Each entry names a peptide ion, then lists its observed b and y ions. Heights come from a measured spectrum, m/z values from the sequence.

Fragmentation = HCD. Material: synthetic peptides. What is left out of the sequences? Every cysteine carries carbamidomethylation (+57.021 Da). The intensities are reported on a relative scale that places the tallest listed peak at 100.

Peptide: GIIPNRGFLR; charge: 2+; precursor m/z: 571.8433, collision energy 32
171.113 48 b2
175.119 100 y1
284.197 17 b3
288.203 6 y2
324.701 4 y5^2
430.248 56 y7^2
486.791 22 y8^2
492.293 19 y4
651.394 6 b6
855.484 7 b8
859.490 33 y7
968.568 46 b9
972.574 2 y8

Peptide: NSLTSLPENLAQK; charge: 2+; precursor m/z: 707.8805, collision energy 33
147.113 5 y1
202.082 25 b2
275.171 5 y2
315.166 31 b3
346.208 11 y3
400.219 4 y7^2
416.214 10 b4
459.293 6 y4
503.246 2 b5
573.336 9 y5
616.330 2 b6
702.378 3 y6
799.431 100 y7
912.515 13 y8
999.547 23 y9
1100.595 29 y10
1213.679 5 y11

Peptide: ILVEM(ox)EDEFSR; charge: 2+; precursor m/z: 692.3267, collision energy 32
175.119 7 y1
227.175 100 b2
262.151 11 y2
326.244 8 b3
409.219 14 y3
455.286 3 b4
465.187 7 y7^2
529.708 6 y8^2
538.262 20 y4
579.243 7 y9^2
635.785 4 y10^2
653.289 19 y5
782.332 27 y6
929.367 29 y7
1058.410 45 y8
1157.478 40 y9
1270.562 6 y10

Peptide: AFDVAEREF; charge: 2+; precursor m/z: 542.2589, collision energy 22
166.086 9 y1
219.113 31 b2
295.129 1 y2
334.140 49 b3
433.208 19 b4
451.230 8 y3
459.719 4 b8^2
504.245 7 b5
506.740 9 y8^2
580.273 26 y4
633.288 3 b6
651.310 80 y5
750.378 33 y6
789.389 6 b7
865.405 100 y7
918.432 11 b8
1012.473 2 y8

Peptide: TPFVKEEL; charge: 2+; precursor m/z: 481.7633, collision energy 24
132.102 21 y1
199.108 21 b2
346.176 7 b3
382.713 14 y6^2
416.216 11 b7^2
431.239 100 y7^2
445.245 7 b4
518.282 11 y4
617.350 18 y5
702.382 4 b6
764.419 46 y6
831.425 11 b7
861.472 9 y7

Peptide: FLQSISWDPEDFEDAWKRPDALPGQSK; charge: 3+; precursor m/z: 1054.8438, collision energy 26
234.145 1 y2
261.160 10 b2
389.218 15 b3
476.250 14 b4
516.278 19 y5
589.334 2 b5
629.362 1 y6
676.366 3 b6
700.399 8 y7
727.399 4 y13^2
784.913 1 y14^2
912.479 4 y9
922.968 10 y16^2
977.473 4 b8
980.482 5 y17^2
1045.003 2 y18^2
1068.580 3 y10
1093.529 100 y19^2
1151.043 29 y20^2
1196.675 2 y11
1244.082 25 y21^2
1287.598 66 y22^2
1318.595 1 b11
1344.141 12 y23^2
1382.754 2 y12
1387.656 23 y24^2
1451.686 4 y25^2
1453.791 4 y13
1568.818 1 y14

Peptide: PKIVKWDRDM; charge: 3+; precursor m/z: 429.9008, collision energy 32
150.058 6 y1
226.155 26 b2
283.705 3 b5^2
339.239 21 b3
421.186 27 y3
425.697 16 y6^2
438.307 8 b4
475.232 9 y7^2
531.774 9 y8^2
536.213 46 y4
595.821 21 y9^2
722.293 100 y5
850.388 48 y6
949.456 38 y7
1062.540 8 y8

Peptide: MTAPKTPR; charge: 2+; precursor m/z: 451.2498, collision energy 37
175.119 13 y1
233.095 12 b2
251.161 5 y4^2
272.172 16 y2
299.687 62 y5^2
335.206 13 y6^2
373.219 31 y3
385.730 4 y7^2
501.314 34 y4
598.367 100 y5
669.404 30 y6
770.452 22 y7